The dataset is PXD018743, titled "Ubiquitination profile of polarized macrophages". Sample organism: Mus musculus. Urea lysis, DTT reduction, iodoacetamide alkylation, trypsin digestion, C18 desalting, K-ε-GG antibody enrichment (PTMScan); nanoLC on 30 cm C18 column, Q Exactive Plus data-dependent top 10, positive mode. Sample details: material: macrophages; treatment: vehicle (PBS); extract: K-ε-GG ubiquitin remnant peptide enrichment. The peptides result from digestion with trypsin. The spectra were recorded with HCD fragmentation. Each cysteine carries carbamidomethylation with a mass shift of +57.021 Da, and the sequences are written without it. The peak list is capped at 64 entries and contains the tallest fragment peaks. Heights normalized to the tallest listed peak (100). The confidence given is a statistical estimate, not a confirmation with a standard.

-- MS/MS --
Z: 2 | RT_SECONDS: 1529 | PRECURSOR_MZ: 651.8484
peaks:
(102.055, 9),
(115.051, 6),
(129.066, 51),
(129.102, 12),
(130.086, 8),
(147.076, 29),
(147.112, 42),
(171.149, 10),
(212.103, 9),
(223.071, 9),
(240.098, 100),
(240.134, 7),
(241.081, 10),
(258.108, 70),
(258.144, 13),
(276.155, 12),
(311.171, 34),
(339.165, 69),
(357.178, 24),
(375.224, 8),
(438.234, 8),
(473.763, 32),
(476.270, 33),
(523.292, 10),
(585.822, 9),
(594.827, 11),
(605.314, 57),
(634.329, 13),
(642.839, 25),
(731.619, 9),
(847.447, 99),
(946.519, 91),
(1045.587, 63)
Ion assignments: {"147.112": "y1", "276.155": "y2", "375.224": "y3", "476.270": "y4", "605.314": "y5", "847.447": "y6", "946.519": "y7", "473.763": "y7^2+", "1045.587": "y8", "523.292": "y8^2+", "258.108": "b2", "357.178": "b3", "129.102": "y1-18", "130.086": "y1-17", "258.144": "y2-18", "240.098": "b2-18", "241.081": "b2-17", "339.165": "b3-18", "438.234": "b4-18", "102.055": "a1", "642.839": "precursor-18^2+"}
Shortlist:
1. EQVVK(gg)ETVEK (99%)
PTMs: a diglycine remnant of ubiquitin on K5
Monoisotopic mass: 1301.6827 Da
Mass error: -0.3 ppm
Share of listed intensity explained: 80%
Backbone bonds with an ion: 8 of 9
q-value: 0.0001
Source protein: Next to BRCA1 gene 1 protein (Nbr1, P97432)
Residues the ladder does not order: E1-Q2